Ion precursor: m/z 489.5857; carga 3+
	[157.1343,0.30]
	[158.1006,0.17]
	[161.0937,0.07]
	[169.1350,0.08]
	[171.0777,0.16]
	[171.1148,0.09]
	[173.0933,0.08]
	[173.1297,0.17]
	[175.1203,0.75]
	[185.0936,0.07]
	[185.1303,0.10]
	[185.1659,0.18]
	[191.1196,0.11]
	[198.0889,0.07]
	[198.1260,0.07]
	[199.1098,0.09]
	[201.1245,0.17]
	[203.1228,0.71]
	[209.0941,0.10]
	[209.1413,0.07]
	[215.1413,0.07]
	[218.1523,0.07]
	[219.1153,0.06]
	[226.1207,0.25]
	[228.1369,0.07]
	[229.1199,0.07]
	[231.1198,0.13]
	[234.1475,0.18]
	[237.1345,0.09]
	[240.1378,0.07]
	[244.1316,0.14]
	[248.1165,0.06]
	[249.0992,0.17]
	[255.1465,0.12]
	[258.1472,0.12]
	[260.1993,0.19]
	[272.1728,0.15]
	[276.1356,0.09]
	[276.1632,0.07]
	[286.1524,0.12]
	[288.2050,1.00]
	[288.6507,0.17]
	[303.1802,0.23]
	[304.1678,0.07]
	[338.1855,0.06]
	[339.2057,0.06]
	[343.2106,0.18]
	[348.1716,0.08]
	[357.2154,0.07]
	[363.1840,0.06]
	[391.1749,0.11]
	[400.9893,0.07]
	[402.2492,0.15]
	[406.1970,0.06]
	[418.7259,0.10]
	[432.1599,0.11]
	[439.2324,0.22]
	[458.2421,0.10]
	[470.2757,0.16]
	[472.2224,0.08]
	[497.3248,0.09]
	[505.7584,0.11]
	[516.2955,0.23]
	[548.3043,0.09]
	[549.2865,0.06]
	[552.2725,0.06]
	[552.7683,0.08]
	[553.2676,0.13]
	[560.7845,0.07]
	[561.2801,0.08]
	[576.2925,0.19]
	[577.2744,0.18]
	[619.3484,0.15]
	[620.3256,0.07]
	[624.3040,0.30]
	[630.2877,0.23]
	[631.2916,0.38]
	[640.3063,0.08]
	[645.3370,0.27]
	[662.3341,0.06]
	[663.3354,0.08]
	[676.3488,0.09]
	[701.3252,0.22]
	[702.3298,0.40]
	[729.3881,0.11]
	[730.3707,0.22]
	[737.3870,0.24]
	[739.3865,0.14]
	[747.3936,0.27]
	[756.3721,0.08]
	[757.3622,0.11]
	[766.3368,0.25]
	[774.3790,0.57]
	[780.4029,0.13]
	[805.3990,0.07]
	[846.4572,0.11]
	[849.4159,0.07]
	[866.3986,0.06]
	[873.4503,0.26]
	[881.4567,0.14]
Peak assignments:
175.1203,y1
198.0889,b2-H2O
286.1524,y2-NH3
288.6507,b5-H2O++
303.1802,y2
338.1855,b6-H2O++
402.2492,y3
439.2324,b4-H2O
505.7584,y8++
516.2955,y4
560.7845,y9-H2O++
561.2801,y9-NH3++
576.2925,b5-H2O
577.2744,b5-NH3
645.3370,y5
676.3488,b6-NH3
756.3721,y6-H2O
774.3790,y6
873.4503,y7
Hits: {"QSLQHVEENVQR": 0.99}
Modifications: none | Monoisotopic mass: 1465.7274 Da | Precursor mass error: +5.4 ppm | Backbone bonds with an ion: 8 of 11 | Protein match: DNA replication licensing factor MCM7 (MCM7, Q60GE6) | Residues: 642-653 | Protein's organism: Bombyx mori | Stretches of unproven order: Q1-Q4

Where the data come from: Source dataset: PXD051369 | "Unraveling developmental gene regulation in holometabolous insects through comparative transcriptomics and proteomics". The sample was sourced from Bombyx mori. Developmental time course of the silkworm Bombyx mori covering egg, larval, pupal and adult stages, profiled by paired proteomics and 3' RNA-seq from the same whole-animal samples. Five pooled replicates per timepoint were measured by label-free single-shot proteomics to characterise stage-specific protein dynamics and compare them with transcripts and with Drosophila melanogaster. Cleaved with trypsin. Fragmentation: HCD; instrument: Orbitrap Exploris 480.